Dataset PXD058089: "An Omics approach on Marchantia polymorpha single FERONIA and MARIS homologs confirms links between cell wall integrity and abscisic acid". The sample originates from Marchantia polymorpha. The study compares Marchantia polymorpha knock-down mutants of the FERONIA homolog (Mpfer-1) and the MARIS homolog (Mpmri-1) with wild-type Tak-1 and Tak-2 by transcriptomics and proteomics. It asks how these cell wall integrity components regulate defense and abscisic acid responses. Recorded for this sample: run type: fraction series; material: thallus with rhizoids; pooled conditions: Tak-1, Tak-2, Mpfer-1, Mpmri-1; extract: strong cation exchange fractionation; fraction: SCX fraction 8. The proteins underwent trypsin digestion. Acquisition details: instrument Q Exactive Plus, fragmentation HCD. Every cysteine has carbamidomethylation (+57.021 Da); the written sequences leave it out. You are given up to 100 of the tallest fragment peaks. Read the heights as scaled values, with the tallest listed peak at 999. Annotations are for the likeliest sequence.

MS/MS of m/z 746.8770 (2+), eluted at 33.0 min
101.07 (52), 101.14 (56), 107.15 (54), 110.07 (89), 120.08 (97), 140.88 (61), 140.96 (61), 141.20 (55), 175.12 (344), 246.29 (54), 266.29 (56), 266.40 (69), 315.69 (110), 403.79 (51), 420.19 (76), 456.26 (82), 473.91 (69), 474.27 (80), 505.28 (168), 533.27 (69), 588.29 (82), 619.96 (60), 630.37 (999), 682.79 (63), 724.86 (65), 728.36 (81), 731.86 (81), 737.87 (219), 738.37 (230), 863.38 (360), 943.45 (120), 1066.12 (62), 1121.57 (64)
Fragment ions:
mz,ion
175.12,y1
630.37,y5
420.19,b4
533.27,b5
863.38,b8
728.36,y6-NH3
943.45,y8-NH3
505.28,a5
737.87,p-H2O++
738.37,p-NH3++
456.26,int. PTTR
101.07,Imm-Q
120.08,Imm-F
Putative peptide: FSQGLSQDPTTRR (prob. 0.90)
Monoisotopic mass: 1491.7430 Da
Precursor error: -2.4 ppm
Backbone bonds with an ion: 4 of 12
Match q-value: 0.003
Protein match: Photosystem I P700 chlorophyll a apoprotein A2 (psaB, P06408)
Species: Marchantia polymorpha
Measured neutral mass: 1491.739 Da